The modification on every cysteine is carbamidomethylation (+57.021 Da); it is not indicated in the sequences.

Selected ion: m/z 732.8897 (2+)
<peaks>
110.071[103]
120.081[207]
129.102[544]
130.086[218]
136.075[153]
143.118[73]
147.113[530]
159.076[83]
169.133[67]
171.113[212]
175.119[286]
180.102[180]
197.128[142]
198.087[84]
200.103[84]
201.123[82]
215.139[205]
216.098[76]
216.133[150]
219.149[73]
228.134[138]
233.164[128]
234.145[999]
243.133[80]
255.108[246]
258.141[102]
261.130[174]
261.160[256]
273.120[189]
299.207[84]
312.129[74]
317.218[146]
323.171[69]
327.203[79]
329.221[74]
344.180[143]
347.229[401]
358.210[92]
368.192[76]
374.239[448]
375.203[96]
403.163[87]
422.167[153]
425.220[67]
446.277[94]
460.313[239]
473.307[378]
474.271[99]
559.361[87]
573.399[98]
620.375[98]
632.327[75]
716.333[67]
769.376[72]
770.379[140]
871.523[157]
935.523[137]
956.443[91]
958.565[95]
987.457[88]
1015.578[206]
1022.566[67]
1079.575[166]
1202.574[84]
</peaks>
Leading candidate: LGGGTGSGM[Oxidation]GTLLISK
How sure: likely, 65%
Other possibilities: LGGGTGSGM[Oxidation]GTLLLSK [long shot, 35%]
Measured neutral mass: 1463.765 Da
Assignments (best match):
<peaks>
110.071[103] <unassigned>
120.081[207] <unassigned>
129.102[544] <y1-H2O>
130.086[218] <y1-NH3>
136.075[153] <unassigned>
143.118[73] <a2>
147.113[530] <y1>
159.076[83] <unassigned>
169.133[67] <unassigned>
171.113[212] <b2>
175.119[286] <unassigned>
180.102[180] <unassigned>
197.128[142] <unassigned>
198.087[84] <GGT-H2O internal>
200.103[84] <unassigned>
201.123[82] <unassigned>
215.139[205] <unassigned>
216.098[76] <GGT internal>
216.133[150] <y2-H2O>
219.149[73] <unassigned>
228.134[138] <b3>
233.164[128] <unassigned>
234.145[999] <y2>
243.133[80] <unassigned>
255.108[246] <unassigned>
258.141[102] <unassigned>
261.130[174] <unassigned>
261.160[256] <unassigned>
273.120[189] <GGGT internal>
299.207[84] <unassigned>
312.129[74] <unassigned>
317.218[146] <unassigned>
323.171[69] <unassigned>
327.203[79] <unassigned>
329.221[74] <y3-H2O>
344.180[143] <unassigned>
347.229[401] <y3>
358.210[92] <unassigned>
368.192[76] <b5-H2O>
374.239[448] <unassigned>
375.203[96] <unassigned>
403.163[87] <unassigned>
422.167[153] <unassigned>
425.220[67] <unassigned>
446.277[94] <unassigned>
460.313[239] <y4>
473.307[378] <unassigned>
474.271[99] <unassigned>
559.361[87] <unassigned>
573.399[98] <y5>
620.375[98] <unassigned>
632.327[75] <unassigned>
716.333[67] <unassigned>
769.376[72] <unassigned>
770.379[140] <unassigned>
871.523[157] <y9-CH4SO>
935.523[137] <y9>
956.443[91] <unassigned>
958.565[95] <unassigned>
987.457[88] <b12-H2O>
1015.578[206] <y11-CH4SO>
1022.566[67] <unassigned>
1079.575[166] <y11>
1202.574[84] <unassigned>
</peaks>

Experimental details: The study covers Spodoptera frugiperda and Trichoplusia ni. The sample: strain: Sf21; material: cells; extract: tryptic peptides, high pH reversed-phase prefractionated; method: MaxQuant Andromeda peak list, HCD FTMS. The enzyme used for digestion was trypsin. These are deconvoluted peaks, so an ion of higher charge, the precursor included, can appear at its 1+ m/z.